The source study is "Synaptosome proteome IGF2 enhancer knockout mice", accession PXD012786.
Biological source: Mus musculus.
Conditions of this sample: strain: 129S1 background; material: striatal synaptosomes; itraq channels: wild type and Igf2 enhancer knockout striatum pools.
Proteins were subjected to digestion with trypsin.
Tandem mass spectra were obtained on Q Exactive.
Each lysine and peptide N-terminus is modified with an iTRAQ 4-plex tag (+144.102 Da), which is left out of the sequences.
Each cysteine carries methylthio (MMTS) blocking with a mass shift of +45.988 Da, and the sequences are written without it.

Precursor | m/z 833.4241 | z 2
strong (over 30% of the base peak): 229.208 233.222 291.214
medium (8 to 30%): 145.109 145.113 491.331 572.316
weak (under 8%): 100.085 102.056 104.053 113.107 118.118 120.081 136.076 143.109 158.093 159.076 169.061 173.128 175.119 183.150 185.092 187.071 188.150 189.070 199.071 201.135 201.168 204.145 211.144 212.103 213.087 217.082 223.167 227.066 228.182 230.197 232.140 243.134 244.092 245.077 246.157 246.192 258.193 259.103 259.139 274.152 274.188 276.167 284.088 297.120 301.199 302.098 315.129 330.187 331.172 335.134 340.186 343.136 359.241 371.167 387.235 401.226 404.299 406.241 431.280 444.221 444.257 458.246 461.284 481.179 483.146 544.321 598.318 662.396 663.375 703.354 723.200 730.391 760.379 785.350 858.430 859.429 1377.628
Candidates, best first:
1. LEGQMGEDGNSIK (99%)
Mods: only the fixed ones | Molecular formula: C63[13C]6H116N18[15N]2O25S | Mass error: +3.2 ppm | Matched intensity: 32% | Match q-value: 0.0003 | Residues whose order the peaks leave open: E7-D8, G9-N10
Peak labels: 102.056: E immonium, 104.053: M immonium, 145.109: whole tag, 230.197: a1, 258.193: b1, 259.103: internal-GNS, 274.188: y1-NH3, 284.088: internal-GED-H2O, 291.214: y1, 297.120: internal-EGQ-H2O, 302.098: internal-GED, 315.129: internal-EGQ, 359.241: a2, 387.235: b2, 404.299: y2, 444.257: b3, 491.331: y3, 544.321: a4, 572.316: b4, 662.396: y5, 703.354: b5, 760.379: b6